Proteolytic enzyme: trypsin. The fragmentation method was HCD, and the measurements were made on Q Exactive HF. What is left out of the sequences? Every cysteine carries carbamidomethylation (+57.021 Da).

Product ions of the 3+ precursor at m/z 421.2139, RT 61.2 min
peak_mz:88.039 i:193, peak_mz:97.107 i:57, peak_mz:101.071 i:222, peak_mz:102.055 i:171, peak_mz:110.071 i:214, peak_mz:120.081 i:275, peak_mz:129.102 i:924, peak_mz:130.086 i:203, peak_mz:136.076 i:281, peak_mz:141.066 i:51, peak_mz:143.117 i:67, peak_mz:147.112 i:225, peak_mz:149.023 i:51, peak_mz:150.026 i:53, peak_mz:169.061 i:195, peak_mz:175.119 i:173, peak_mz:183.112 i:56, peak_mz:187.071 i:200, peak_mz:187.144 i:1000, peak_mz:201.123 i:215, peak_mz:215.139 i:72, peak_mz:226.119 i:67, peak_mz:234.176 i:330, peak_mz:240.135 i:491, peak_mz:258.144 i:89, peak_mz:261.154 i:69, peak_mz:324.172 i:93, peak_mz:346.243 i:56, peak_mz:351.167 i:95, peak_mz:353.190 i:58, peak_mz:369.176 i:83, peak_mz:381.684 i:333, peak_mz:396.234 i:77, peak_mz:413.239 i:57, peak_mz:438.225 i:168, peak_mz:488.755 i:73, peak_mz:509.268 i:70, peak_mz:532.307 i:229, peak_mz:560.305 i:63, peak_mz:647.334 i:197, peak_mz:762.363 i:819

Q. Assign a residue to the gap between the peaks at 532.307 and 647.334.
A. Between the peaks lies a gap of 115.027, matching aspartate (D), for which the residue mass is 115.027.

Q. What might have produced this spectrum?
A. EGVTIDDGEKAK
Conf.: 99%

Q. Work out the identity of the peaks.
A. y1-18 129.102; y7 762.363; y7^2 381.684; y5 532.307; y1 147.112; y2-17 201.123; y1-17 130.086; b2 187.071; y6 647.334; b2-18 169.061; Imm-D 88.039; a1 102.055; y8^2 438.225; y6^2 324.172; a3 258.144; b4-18 369.176; y9^2 488.755; y3 346.243

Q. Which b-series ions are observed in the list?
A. b2.

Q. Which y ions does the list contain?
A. y1, y3, y5, y6, y7, y8 and y9.

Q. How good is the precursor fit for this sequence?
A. Calculated m/z: 421.2139; error: +0.1 ppm.

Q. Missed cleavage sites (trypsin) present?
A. 1: after K10.